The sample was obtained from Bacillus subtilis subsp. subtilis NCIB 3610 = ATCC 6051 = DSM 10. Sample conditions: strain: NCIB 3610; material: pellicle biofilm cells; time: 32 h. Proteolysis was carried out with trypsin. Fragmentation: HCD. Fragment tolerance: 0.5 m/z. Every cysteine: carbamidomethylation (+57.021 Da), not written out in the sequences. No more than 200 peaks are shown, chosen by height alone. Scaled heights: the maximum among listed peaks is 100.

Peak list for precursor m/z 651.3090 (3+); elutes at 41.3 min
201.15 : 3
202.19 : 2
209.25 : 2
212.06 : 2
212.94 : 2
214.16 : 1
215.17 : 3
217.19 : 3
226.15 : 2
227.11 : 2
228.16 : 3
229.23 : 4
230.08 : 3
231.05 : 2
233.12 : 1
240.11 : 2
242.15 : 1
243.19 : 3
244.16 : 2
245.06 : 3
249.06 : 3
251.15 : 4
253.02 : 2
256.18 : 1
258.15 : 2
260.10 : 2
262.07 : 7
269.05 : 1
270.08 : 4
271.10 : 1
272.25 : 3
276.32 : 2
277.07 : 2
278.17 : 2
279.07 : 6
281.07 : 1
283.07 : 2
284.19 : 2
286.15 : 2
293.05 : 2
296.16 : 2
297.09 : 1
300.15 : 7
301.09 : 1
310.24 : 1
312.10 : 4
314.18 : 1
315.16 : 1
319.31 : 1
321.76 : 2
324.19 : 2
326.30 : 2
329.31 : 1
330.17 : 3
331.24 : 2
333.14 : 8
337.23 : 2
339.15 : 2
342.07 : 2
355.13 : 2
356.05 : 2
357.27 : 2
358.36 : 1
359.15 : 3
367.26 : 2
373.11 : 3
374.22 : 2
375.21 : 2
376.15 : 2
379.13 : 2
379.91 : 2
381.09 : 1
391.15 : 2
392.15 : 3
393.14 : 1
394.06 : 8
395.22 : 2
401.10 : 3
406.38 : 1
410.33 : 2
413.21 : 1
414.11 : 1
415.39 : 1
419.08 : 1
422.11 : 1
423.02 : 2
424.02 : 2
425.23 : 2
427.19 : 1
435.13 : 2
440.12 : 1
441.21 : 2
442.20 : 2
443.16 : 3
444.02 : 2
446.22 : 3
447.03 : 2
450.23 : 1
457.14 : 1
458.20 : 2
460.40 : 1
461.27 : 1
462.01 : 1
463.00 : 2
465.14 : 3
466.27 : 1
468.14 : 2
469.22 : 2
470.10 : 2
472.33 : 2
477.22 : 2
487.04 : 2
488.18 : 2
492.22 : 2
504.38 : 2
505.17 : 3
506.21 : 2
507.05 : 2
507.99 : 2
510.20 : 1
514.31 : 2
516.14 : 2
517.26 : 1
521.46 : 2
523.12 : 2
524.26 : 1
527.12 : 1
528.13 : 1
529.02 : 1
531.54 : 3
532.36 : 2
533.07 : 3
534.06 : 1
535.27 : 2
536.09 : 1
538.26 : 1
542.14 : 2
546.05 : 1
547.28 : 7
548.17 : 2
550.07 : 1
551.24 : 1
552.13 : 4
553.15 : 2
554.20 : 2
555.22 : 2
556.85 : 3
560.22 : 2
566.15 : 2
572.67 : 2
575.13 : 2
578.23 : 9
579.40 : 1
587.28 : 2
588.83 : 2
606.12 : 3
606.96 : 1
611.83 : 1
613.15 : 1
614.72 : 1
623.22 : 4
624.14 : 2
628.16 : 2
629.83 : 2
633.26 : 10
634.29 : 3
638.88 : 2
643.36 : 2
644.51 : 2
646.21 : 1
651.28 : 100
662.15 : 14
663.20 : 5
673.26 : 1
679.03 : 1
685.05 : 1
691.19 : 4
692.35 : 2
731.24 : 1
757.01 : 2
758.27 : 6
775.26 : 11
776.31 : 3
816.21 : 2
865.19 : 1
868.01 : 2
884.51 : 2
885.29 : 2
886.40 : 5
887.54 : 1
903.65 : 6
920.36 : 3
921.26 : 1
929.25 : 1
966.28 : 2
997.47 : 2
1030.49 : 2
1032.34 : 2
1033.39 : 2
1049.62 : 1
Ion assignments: y_2 262.07, b_3 300.15, y_3 333.14, y_4 446.22, y_5 547.28, y_5 13C 548.17, b_5 578.23, b_5 13C 579.40, y_6 662.15, y_6 13C 663.20, b_6 691.19, b_6 13C 692.35, y_7 775.26, y_7 13C 776.31, y_15²⁺ 884.51, b_16²⁺ 903.65, b_8 920.36, b_8 13C 921.26
Proposed sequence: LADYDINDEQLDTIADK
Confidence in the match: firm, 99%
Precursor mass error: -0.3 ppm | Intensity explained: 17% | Measured neutral mass: 1950.905 Da | Order taken from the database: L1-A2, Y4-D5, N7-D8, E9-Q10